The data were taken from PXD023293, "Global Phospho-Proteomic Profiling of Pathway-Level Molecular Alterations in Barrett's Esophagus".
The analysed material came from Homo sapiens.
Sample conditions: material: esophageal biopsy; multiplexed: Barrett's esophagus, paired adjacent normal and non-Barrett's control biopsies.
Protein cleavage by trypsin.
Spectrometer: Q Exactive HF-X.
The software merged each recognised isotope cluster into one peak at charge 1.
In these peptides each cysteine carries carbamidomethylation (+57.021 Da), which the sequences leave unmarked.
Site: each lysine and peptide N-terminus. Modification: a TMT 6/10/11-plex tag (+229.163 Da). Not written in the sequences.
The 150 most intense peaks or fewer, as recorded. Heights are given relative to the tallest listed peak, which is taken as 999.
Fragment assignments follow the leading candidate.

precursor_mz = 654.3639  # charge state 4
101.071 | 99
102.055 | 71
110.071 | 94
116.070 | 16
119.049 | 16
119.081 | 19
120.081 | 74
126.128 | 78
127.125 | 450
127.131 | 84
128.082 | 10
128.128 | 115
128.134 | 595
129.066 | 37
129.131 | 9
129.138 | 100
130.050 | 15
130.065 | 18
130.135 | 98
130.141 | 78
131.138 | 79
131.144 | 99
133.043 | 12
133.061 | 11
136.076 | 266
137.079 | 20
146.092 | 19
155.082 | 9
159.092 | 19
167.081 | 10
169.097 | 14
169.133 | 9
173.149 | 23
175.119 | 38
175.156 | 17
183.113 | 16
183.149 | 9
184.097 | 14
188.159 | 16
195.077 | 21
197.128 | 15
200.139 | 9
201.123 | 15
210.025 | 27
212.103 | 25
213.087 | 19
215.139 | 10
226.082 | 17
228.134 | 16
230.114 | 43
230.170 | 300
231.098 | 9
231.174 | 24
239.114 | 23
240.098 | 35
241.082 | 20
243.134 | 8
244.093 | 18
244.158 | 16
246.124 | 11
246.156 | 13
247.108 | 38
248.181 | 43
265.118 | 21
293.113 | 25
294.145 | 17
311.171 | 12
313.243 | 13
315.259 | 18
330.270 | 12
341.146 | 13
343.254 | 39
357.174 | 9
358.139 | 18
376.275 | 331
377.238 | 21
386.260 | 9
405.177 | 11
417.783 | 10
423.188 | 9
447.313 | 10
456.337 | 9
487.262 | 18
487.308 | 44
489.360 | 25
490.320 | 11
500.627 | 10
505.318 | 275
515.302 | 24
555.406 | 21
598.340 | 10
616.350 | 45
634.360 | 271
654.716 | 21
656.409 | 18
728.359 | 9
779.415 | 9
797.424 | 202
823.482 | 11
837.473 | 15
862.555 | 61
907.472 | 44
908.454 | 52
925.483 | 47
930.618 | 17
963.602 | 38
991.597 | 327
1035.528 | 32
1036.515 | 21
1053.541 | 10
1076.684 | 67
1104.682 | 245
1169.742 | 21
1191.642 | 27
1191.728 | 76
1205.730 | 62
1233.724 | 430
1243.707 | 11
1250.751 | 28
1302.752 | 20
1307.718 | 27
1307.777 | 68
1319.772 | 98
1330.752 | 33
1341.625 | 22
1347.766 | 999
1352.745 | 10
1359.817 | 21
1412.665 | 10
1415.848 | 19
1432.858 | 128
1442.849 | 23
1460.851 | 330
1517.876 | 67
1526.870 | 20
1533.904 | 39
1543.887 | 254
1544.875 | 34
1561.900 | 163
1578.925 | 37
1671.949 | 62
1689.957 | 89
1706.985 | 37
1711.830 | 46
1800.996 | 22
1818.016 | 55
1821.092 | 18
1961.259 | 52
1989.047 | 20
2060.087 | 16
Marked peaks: 376.28 y1 +K | 505.32 y2 +E | 634.36 y3 +E | 797.42 y4 +Y | 925.48 y5 +Q | 1053.54 y6 +Q | 377.24 b1 +F | 862.56 b3 +QK | 991.60 b4 +E | 1104.68 b5 +I | 1233.72 b6 +E | 1347.77 b7 +N | 1460.85 b8 +L | 1561.90 b9 +T | 1689.96 b10 +Q | 1818.02 b11 +Q | 487.31 y2-18 | 244.16 y2-18^2+ | 616.35 y3-18 | 779.42 y4-18 | 907.47 y5-18 | 908.45 y5-17 | 1035.53 y6-18 | 1036.52 y6-17 | 1330.75 b7-17 | 1442.85 b8-18 | 1543.89 b9-18 | 1671.95 b10-18 | 1801.00 b11-17 | 963.60 a4 | 1076.68 a5 | 1205.73 a6 | 1319.77 a7 | 1432.86 a8 | 1533.90 a9 | 1307.72 precursor^2+ | 197.13 int LT-18 | 200.14 int NL-28 | 212.10 int TQ-18 | 215.14 int LT | 226.08 int EN-18 | 228.13 int NL | 230.11 int TQ | 243.13 int EI | 244.09 int EN | 265.12 int YE-28 | 293.11 int YE | 357.17 int IEN | 101.07 immonium Q | 102.06 immonium E | 120.08 immonium F | 136.08 immonium Y | 230.17 tag ion | 126.13 reporter | 127.13 reporter | 127.13 reporter | 128.13 reporter | 128.13 reporter | 129.13 reporter | 129.14 reporter | 130.14 reporter | 130.14 reporter | 131.14 reporter | 131.14 reporter | 137.08 immonium Y isotope | 231.17 tag ion isotope
Leading candidate: FQKEIENLTQQYEEK
Assignment confidence: very high
Modified residues: only the fixed ones
Monoisotopic mass: 2613.4259 Da
Error: +0.2 ppm
Bonds covered: 13 of 14
Taxon: Homo sapiens